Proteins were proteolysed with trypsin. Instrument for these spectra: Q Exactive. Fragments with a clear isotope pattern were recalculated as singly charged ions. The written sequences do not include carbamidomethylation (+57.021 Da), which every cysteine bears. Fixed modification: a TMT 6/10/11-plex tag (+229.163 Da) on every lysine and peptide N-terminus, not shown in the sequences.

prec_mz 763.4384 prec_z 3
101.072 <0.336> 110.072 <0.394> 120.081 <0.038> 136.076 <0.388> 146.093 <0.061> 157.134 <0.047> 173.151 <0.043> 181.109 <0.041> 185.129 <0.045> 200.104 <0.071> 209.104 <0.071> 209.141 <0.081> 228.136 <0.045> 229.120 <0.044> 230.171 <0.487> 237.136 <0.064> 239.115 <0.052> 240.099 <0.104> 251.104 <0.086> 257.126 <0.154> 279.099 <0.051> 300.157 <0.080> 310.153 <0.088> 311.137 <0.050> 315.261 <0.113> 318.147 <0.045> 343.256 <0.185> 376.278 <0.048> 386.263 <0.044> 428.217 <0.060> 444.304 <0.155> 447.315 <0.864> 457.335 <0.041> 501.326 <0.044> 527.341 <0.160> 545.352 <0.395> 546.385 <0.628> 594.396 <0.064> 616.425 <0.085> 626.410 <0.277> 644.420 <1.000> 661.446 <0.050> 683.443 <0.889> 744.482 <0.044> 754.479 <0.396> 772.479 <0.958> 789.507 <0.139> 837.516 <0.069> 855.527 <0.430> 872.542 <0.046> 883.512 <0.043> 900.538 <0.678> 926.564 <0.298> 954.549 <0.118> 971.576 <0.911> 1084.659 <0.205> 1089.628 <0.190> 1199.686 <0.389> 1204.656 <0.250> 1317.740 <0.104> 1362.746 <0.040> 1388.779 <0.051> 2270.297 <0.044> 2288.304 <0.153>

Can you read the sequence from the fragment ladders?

The 3+ precursor at m/z 763.4384 corresponds to a neutral mass of 2287.293 Da.

y series, read from the C-terminus, beginning at water plus a proton (19.018):
y2 447.315: +428.297 = tentatively A + K(+229.16), order unknown
y3 546.385: +99.070 = V
y4 683.443: +137.058 = H
y5 754.479: +71.036 = A
y6 855.527: +101.048 = T
y7 926.564: +71.037 = A
y8 1089.628: +163.064 = Y
y9 1204.656: +115.028 = D
y10 1317.740: +113.084 = L/I
y11 1388.779: +71.039 = A
From the last y ion to the whole peptide (MH+): 899.52 = a stretch that the mass alone does not identify

b series, reading in from the N-terminus, initial value a proton (1.007):
b1 343.256: +342.249 = L/I with the terminal +229.16
b2 444.304: +101.048 = T
b3 545.352: +101.048 = T
b4 644.420: +99.068 = V
b5 772.479: +128.059 = Q
b6 900.538: +128.059 = Q
b7 971.576: +71.038 = A
b8 1084.659: +113.083 = L/I
b9 1199.686: +115.027 = D
b10 1362.746: +163.060 = Y

So far the sequence reads LTTVQQALDYATAHV<428.297>, with masses in place of the unread parts. Leu and Ile weigh the same, so both are written L.

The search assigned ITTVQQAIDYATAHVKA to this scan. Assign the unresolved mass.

K[TMT6plex]A weighs 428.295, for the gap of 428.297.
The whole peptide comes to 2287.294 Da, against 2287.293 measured.

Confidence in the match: 99%
What each peak is:
imm Q	101.072
imm H	110.072
imm Y	136.076
internal-AI-CO	157.134
internal-AH-CO	181.109
internal-AI	185.129
internal-QA	200.104
internal-AH	209.104
internal-HV-CO	209.141
internal-VQ	228.136
internal-ID	229.120
tag ion	230.171
internal-HV	237.136
internal-DY-CO	251.104
internal-QQ	257.126
internal-DY	279.099
internal-AID	300.157
internal-TAH	310.153
a1	315.261
b1	343.256
internal-QAID	428.217
b2	444.304
y2	447.315
internal-VK	457.335
b3-H2O	527.341
b3	545.352
y3	546.385
internal-HVK	594.396
a4	616.425
b4-H2O	626.410
b4	644.420
y4	683.443
a5	744.482
y5	754.479
b5	772.479
y6-H2O	837.516
y6	855.527
a6	872.542
b6-NH3	883.512
b6	900.538
y7	926.564
b7-NH3	954.549
b7	971.576
b8	1084.659
y8	1089.628
b9	1199.686
y9	1204.656
y10	1317.740
b10	1362.746
y11	1388.779
prec	2288.304